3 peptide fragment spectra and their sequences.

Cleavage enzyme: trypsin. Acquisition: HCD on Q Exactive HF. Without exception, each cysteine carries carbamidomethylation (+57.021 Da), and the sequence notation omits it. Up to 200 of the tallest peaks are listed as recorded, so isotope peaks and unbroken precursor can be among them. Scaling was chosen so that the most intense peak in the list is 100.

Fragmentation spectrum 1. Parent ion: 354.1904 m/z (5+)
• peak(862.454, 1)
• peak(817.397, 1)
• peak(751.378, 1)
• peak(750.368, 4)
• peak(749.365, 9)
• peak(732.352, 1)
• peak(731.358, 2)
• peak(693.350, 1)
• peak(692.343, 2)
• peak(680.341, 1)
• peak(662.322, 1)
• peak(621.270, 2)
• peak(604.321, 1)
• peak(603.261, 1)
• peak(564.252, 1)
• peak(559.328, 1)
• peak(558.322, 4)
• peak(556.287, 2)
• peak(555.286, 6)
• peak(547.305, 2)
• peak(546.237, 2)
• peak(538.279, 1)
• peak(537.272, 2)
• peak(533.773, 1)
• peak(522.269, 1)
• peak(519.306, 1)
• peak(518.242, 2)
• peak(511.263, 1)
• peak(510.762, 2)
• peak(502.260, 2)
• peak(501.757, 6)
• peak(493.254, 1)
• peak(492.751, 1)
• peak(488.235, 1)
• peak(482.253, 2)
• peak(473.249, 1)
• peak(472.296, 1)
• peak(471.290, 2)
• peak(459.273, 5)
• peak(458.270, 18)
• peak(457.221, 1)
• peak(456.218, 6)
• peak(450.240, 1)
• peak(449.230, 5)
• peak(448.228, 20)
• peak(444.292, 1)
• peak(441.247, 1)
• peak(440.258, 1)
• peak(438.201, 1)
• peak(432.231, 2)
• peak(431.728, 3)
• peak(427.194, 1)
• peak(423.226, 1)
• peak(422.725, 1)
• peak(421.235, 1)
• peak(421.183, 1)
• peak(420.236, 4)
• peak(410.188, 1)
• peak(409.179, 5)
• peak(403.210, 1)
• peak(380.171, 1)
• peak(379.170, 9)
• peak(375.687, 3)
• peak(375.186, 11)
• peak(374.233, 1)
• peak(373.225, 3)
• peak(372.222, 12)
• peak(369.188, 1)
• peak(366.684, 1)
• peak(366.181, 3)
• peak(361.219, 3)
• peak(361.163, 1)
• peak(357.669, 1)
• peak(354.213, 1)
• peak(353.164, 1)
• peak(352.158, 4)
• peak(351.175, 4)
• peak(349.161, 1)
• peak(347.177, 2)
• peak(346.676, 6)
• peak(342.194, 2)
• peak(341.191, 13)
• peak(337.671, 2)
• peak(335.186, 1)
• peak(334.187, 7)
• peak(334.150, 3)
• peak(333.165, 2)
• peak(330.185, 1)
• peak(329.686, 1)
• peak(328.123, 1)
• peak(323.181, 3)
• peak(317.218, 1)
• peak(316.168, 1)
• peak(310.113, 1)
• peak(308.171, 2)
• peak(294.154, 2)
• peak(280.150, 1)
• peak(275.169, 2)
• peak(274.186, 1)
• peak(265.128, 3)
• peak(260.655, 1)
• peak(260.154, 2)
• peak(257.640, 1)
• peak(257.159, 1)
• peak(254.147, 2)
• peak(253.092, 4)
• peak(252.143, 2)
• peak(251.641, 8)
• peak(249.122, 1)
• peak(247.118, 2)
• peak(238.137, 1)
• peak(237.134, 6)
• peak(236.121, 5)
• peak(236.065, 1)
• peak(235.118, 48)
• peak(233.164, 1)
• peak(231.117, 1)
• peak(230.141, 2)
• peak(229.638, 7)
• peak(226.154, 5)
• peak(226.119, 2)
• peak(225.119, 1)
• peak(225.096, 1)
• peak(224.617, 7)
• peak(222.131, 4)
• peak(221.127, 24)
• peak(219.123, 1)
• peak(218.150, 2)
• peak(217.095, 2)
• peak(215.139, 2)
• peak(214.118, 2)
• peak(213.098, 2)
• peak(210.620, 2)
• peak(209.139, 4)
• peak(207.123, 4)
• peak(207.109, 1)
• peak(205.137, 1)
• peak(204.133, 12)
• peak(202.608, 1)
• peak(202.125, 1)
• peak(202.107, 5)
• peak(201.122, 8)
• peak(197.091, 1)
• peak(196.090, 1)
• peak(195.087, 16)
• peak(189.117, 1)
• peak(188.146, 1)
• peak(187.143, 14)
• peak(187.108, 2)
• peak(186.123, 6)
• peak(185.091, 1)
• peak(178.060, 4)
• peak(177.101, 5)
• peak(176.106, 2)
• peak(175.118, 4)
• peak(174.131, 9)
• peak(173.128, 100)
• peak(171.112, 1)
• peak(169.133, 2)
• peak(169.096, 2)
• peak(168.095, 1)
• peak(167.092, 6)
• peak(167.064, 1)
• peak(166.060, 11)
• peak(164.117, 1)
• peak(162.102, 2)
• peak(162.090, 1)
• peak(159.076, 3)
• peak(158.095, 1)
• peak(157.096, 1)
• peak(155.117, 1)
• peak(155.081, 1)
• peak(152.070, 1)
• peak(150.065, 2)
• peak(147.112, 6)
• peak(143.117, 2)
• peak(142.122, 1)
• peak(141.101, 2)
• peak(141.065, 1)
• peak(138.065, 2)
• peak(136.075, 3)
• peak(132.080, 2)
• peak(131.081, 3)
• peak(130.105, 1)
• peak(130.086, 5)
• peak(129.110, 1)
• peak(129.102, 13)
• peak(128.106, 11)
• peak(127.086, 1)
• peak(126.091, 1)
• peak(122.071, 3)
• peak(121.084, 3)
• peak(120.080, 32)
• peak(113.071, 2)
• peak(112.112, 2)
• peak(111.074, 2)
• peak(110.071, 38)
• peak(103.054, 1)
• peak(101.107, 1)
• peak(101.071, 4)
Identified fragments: 101.107 is imm. K, 110.071 is imm. H, 111.074 is imm. H M+1, 129.102 is y1-H2O+, 130.086 is y1-NH3+, 130.105 is y1-H2O+ M+1, 147.112 is y1+, 173.128 is a2+, 174.131 is a2+ M+1, 186.123 is y2-H2O+, 187.108 is y2-NH3+, 201.122 is b2+, 202.125 is b2+ M+1, 204.133 is y2+, 205.137 is y2+ M+1, 294.154 is int GHV, 308.171 is int IGH, 310.113 is int DHG, 323.181 is y3-H2O+, 334.187 is int PHV, 337.671 is y6-H2O++, 341.191 is y3+, 342.194 is y3+ M+1, 346.676 is y6++, 347.177 is y6++ M+1, 351.175 is int HVN, 352.158 is int HVD, 353.164 is int HVD M+1, 366.181 is y7-H2O++, 366.684 is y7-H2O++ M+1, 375.186 is y7++, 375.687 is y7++ M+1, 409.179 is int GHVD, 422.725 is y8-H2O++, 423.226 is y8-H2O++ M+1, 431.728 is y8++, 432.231 is y8++ M+1, 448.228 is int PHVN, 449.230 is int PHVN M+1, 450.240 is int HVNV, 456.218 is y4+, 457.221 is y4+ M+1, 473.249 is y9-H2O++, 482.253 is y9++, 501.757 is y10-H2O++, 502.260 is y10-H2O++ M+1, 510.762 is y10++, 511.263 is y10++ M+1, 537.272 is y5-H2O+, 538.279 is y5-H2O+ M+1, 555.286 is y5+, 556.287 is y5+ M+1, 604.321 is int PHVNVG, 692.343 is y6+, 693.350 is y6+ M+1, 731.358 is y7-H2O+, 749.365 is y7+, 750.368 is y7+ M+1, 751.378 is y7+ M+2, 862.454 is y8+
Rank 1: SLPHVNVGTIGHVDHGK
Estimated confidence: high
Mods: none; Elemental formula: C77H123N25O23; Calculated monoisotopic mass: 1765.9224 Da

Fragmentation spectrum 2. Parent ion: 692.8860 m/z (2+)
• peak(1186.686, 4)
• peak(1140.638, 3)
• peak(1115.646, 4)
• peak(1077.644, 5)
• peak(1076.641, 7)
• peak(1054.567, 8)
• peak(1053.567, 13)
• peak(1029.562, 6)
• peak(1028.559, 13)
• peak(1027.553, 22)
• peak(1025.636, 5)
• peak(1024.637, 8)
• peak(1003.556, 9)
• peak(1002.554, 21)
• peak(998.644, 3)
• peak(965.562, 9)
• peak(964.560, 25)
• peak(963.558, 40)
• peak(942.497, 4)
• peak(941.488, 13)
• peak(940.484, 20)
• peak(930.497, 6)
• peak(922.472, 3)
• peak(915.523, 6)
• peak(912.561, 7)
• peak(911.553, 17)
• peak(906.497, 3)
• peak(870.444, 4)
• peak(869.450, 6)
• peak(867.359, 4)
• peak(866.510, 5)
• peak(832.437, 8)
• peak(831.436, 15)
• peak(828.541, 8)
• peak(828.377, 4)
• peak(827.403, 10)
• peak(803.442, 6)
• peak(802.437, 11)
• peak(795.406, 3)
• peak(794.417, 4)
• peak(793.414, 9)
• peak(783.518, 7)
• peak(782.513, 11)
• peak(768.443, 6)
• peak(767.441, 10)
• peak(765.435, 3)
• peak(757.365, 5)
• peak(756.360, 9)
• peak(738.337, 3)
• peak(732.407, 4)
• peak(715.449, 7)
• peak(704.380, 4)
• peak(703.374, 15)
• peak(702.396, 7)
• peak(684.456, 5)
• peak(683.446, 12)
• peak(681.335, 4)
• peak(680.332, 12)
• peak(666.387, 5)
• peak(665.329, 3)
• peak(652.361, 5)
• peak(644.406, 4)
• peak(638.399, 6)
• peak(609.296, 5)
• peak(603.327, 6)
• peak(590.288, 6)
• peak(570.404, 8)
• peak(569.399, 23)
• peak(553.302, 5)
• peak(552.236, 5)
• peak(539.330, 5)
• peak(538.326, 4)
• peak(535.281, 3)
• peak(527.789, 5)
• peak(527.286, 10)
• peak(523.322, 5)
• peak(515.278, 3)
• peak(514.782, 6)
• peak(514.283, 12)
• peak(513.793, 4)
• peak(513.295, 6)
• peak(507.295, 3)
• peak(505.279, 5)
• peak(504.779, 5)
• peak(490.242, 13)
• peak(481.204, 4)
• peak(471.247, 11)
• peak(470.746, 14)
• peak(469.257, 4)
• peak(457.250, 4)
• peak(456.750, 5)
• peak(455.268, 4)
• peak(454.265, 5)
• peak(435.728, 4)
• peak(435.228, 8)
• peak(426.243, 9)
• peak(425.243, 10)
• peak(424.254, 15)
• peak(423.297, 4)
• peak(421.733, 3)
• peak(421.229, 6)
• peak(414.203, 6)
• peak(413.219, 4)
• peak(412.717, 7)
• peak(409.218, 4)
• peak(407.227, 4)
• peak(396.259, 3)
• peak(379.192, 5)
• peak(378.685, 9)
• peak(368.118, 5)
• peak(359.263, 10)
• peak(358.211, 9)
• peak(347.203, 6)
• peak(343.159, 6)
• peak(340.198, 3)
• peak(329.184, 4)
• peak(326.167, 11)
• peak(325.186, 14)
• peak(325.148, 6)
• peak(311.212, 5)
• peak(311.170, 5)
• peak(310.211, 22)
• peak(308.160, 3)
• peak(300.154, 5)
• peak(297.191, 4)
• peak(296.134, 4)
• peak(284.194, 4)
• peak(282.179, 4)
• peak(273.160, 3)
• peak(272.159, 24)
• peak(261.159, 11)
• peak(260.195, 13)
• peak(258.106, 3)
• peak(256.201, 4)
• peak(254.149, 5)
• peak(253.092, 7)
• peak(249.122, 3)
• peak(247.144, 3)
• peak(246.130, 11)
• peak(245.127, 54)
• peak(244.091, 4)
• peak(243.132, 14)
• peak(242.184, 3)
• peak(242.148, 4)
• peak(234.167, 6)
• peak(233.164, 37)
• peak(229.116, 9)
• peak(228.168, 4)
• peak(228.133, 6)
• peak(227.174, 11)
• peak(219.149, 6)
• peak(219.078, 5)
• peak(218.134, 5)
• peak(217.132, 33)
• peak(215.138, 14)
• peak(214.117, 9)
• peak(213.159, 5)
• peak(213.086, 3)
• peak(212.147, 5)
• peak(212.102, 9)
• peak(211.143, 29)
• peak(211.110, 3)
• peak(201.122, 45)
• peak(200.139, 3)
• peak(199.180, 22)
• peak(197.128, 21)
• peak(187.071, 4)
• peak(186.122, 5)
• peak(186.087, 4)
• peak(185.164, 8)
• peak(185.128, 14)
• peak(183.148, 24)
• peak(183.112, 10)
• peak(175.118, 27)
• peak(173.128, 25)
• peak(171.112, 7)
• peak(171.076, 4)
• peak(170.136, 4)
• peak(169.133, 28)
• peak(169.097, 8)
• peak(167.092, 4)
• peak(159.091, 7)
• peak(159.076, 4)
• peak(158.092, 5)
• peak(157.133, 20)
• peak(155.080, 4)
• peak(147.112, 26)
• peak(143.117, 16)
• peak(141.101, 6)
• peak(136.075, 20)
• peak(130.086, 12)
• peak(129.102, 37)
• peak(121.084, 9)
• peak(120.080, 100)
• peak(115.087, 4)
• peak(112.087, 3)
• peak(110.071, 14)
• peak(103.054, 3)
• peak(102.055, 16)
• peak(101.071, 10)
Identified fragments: 102.055 is imm. E, 112.087 is imm. R-NH3, 120.080 is imm. F, 121.084 is imm. F M+1, 158.092 is y1-NH3+, 175.118 is y1+, 217.132 is a2+, 218.134 is a2+ M+1, 245.127 is b2+, 246.130 is b2+ M+1, 308.160 is int PVE-H2O, 310.211 is int LPV, 311.212 is int LPV M+1, 326.167 is int PVE, 340.198 is b3-H2O+, 358.211 is b3+, 426.243 is y4-CH4SO+, 456.750 is y8-H2O++, 457.250 is y8-H2O++ M+1, 490.242 is y4+, 505.279 is y9-H2O++, 514.283 is y9++, 514.782 is y9++ M+1, 515.278 is y9++ M+2, 539.330 is y5-CH4SO+, 603.327 is y5+, 638.399 is y6-CH4SO+, 702.396 is y6+, 767.441 is y7-CH4SO+, 768.443 is y7-CH4SO+ M+1, 831.436 is y7+, 832.437 is y7+ M+1, 866.510 is y8-CH4SO+, 930.497 is y8+, 963.558 is y9-CH4SO+, 964.560 is y9-CH4SO+ M+1, 965.562 is y9-CH4SO+ M+2, 1027.553 is y9+, 1028.559 is y9+ M+1, 1029.562 is y9+ M+2, 1076.641 is y10-CH4SO+, 1077.644 is y10-CH4SO+ M+1, 1140.638 is y10+
Rank 1: FPLPVEVIPM[Oxidation]AR
Estimated confidence: high
Mods: oxidation on M10; Elemental formula: C65H105N15O16S; Calculated monoisotopic mass: 1383.7584 Da
Probably mixed in: LFKDHDLALLEVNPLVIK (3+), giving 147.112 is y1+, 260.195 is y2+, 261.159 is b2+, 359.263 is y3+, 569.399 is y5+, 683.446 is y6+, 756.360 is b6+, 782.513 is y7+, 869.450 is b7+, 911.553 is y8+, 940.484 is b8+, 1024.637 is y9+, 1053.567 is b9+

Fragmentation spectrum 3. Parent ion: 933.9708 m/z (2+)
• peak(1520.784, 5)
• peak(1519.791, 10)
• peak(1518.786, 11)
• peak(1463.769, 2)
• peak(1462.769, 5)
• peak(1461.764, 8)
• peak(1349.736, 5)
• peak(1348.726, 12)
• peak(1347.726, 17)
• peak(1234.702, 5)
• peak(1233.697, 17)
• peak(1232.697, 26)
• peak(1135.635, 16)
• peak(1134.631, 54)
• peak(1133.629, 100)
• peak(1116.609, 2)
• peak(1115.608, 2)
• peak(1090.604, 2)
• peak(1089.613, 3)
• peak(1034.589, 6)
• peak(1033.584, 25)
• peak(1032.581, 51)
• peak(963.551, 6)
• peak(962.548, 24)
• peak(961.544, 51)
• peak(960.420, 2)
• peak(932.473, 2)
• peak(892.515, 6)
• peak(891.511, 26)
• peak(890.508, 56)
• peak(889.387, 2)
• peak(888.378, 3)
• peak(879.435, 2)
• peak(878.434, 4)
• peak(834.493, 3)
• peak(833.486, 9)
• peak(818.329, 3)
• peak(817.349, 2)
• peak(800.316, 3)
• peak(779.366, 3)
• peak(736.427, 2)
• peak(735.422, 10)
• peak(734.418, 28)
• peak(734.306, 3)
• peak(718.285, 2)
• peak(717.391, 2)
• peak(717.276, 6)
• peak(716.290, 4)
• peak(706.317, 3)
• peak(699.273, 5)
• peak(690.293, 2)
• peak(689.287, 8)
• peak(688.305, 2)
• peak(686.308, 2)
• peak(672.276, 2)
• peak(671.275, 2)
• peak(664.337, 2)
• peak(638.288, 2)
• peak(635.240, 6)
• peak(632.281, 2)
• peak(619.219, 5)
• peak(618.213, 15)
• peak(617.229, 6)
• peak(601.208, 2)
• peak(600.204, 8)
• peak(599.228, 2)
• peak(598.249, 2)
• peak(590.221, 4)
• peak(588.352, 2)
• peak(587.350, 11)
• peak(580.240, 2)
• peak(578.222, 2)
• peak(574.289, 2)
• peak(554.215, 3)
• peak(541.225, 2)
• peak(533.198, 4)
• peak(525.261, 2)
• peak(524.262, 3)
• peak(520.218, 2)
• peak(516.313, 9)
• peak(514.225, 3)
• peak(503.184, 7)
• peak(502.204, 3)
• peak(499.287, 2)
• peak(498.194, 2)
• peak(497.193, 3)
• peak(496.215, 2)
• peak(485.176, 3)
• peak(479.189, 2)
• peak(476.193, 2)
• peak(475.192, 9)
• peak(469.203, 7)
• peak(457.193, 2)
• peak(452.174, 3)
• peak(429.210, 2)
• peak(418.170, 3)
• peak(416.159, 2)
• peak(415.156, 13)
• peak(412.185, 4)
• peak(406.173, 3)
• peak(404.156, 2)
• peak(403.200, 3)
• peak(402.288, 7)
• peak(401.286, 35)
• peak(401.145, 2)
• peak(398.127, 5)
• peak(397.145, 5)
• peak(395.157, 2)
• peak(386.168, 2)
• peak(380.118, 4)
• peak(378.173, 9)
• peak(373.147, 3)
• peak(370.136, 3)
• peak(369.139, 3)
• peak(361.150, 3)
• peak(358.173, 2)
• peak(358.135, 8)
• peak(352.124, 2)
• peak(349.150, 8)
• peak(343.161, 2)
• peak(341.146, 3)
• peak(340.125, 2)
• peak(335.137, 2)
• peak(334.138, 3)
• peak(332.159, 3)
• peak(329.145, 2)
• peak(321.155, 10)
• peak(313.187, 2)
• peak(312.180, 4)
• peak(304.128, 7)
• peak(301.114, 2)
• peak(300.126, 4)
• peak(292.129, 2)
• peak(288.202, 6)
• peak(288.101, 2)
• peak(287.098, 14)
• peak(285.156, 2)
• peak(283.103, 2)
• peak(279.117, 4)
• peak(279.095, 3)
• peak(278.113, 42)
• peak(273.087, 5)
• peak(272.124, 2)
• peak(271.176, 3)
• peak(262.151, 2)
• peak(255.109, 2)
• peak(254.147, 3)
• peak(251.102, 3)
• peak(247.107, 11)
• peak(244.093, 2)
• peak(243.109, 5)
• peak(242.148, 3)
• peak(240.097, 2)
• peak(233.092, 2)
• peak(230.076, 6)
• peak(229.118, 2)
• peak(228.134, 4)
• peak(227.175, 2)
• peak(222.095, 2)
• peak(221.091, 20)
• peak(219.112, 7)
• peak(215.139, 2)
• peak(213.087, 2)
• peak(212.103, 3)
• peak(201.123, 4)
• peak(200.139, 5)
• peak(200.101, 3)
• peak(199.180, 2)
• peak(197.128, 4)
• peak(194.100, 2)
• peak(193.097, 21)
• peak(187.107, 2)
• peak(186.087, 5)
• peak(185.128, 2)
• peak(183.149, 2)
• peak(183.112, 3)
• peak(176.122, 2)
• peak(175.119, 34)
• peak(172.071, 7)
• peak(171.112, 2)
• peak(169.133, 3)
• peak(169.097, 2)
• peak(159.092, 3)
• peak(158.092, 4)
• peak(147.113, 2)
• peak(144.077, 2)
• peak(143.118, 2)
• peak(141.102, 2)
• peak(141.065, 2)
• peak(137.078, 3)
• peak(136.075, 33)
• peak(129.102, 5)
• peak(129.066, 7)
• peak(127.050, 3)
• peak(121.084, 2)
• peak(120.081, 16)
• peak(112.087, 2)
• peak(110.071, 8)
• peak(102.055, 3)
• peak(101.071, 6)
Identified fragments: 101.071 is int GA-CO, 112.087 is imm. R-NH3, 120.081 is imm. F, 121.084 is imm. F M+1, 129.066 is int GA, 136.075 is imm. Y, 137.078 is imm. Y M+1, 144.077 is int GN-CO, 158.092 is y1-NH3+, 172.071 is int GN, 175.119 is y1+, 176.122 is y1+ M+1, 183.112 is int VT-H2O, 186.087 is int GAG, 193.097 is a2+, 194.100 is a2+ M+1, 199.180 is int LL-CO, 200.101 is int AAG, 201.123 is int VT, 219.112 is int FA, 221.091 is b2+, 222.095 is b2+ M+1, 227.175 is int LL, 228.134 is int AGV, 229.118 is int DL, 230.076 is int ND, 243.109 is int AGN, 271.176 is y2-NH3+, 278.113 is b3+, 279.117 is b3+ M+1, 287.098 is int GND, 288.101 is int GND M+1, 288.202 is y2+, 292.129 is int YGA, 321.155 is a4+, 329.145 is int NDV, 334.138 is int FAD, 349.150 is b4+, 358.135 is int AGND, 378.173 is a5+, 386.168 is int GNDV, 401.286 is y3+, 402.288 is y3+ M+1, 406.173 is b5+, 499.287 is y4-NH3+, 502.204 is b6-H2O+, 503.184 is b6-NH3+, 516.313 is y4+, 520.218 is b6+, 587.350 is y5+, 588.352 is y5+ M+1, 617.229 is b7-H2O+, 618.213 is b7-NH3+, 619.219 is b7-NH3+ M+1, 635.240 is b7+, 706.317 is a8+, 717.276 is b8-NH3+, 717.391 is y6-NH3+, 718.285 is b8-NH3+ M+1, 734.306 is b8+, 734.418 is y6+, 735.422 is y6+ M+1, 736.427 is y6+ M+2, 817.349 is b9-H2O+, 818.329 is b9-NH3+, 833.486 is y7+, 834.493 is y7+ M+1, 888.378 is b10-H2O+, 889.387 is b10-H2O+ M+1, 890.508 is y8+, 891.511 is y8+ M+1, 892.515 is y8+ M+2, 961.544 is y9+, 962.548 is y9+ M+1, 963.551 is y9+ M+2, 1032.581 is y10+, 1033.584 is y10+ M+1, 1034.589 is y10+ M+2, 1115.608 is y11-H2O+, 1116.609 is y11-NH3+, 1133.629 is y11+, 1134.631 is y11+ M+1, 1135.635 is y11+ M+2, 1232.697 is y12+, 1233.697 is y12+ M+1, 1234.702 is y12+ M+2, 1347.726 is y13+, 1348.726 is y13+ M+1, 1349.736 is y13+ M+2, 1461.764 is y14+, 1462.769 is y14+ M+1, 1463.769 is y14+ M+2, 1518.786 is y15+, 1519.791 is y15+ M+1, 1520.784 is y15+ M+2
Rank 1: GYGAGNDVTAAGVFADLLR
Estimated confidence: high
Mods: none; Elemental formula: C82H127N23O27; Calculated monoisotopic mass: 1865.9272 Da